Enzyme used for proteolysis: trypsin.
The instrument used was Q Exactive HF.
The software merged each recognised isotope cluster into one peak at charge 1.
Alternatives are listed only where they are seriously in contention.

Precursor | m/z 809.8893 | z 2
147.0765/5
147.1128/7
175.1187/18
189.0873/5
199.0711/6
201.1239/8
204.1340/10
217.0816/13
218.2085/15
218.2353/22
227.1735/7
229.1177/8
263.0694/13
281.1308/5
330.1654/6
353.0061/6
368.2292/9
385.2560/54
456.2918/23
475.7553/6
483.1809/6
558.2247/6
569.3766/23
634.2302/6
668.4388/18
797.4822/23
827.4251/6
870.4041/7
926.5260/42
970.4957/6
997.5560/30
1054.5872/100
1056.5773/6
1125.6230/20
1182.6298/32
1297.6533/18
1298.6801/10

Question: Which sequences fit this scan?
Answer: SSM[+15.9949]DGAGAEEVLAPLR
Assignment confidence: very high

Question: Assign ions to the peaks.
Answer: y1 (175.1187); y3 (385.2560); y4 (456.2918); y5 (569.3766); y6 (668.4388); y7 (797.4822); y8 (926.5260); y9 (997.5560); y10 (1054.5872); y11 (1125.6230); y12 (1182.6298); y13 (1297.6533); y3-NH3 (368.2292); a2 (147.0765); int EV-CO (201.1239); int EV (229.1177); int M[+15.9949]D (263.0694)

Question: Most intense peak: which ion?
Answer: The ion observed at m/z 1054.5872 is y10. It represents the last 10 residues (GAEEVLAPLR), charge 1+.

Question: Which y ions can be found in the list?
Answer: y1, y3, y4, y5, y6, y7, y8, y9, y10, y11, y12 and y13.

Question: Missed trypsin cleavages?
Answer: It has none.